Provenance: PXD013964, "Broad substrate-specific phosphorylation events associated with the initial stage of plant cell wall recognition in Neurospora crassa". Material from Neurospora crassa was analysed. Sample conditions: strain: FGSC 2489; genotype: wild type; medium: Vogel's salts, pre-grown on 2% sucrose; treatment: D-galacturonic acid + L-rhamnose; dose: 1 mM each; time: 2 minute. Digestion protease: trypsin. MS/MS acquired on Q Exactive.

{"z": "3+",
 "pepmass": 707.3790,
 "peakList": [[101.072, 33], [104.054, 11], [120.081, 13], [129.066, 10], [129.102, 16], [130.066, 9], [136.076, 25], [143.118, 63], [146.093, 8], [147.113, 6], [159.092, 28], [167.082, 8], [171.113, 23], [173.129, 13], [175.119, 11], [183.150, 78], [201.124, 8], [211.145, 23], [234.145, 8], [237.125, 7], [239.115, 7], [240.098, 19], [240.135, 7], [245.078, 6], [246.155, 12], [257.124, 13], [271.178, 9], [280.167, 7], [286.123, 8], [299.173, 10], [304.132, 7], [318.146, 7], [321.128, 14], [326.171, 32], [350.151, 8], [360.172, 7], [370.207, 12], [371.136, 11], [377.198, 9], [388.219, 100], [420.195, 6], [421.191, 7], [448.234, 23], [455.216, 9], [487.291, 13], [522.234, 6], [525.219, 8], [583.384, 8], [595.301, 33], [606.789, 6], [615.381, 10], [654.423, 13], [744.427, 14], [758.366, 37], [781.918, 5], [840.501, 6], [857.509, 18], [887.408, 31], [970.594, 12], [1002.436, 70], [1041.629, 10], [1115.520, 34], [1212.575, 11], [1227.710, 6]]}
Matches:
#1 AVQQMATYWAILEKVPGSK (0.99)
PTMs: none
Theoretical neutral mass: 2119.1136 Da
Matched intensity: 41%
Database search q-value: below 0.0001
Protein match: Protein PBDC1 homolog (NCU09442, Q7S1X3)
Protein's organism: Neurospora crassa
Precursor neutral mass: 2119.115 Da
Residues whose order the peaks leave open: A1-V2, Q4-Y8, P16-G17
Assignments: Q immonium (101.072), M immonium (104.054), y1-H2O (129.102), Y immonium (136.076), a2 (143.118), y1 (147.113), W immonium (159.092), b2 (171.113), y2 (234.145), a3 (271.178), internal MAT-H2O (286.123), b3 (299.173), internal MAT (304.132), y4-H2O (370.207), y4 (388.219), y5 (487.291), internal ATYW (522.234), y6 (615.381), y7 (744.427), y8 (857.509), y9 (970.594), y10 (1041.629), y11 (1227.710)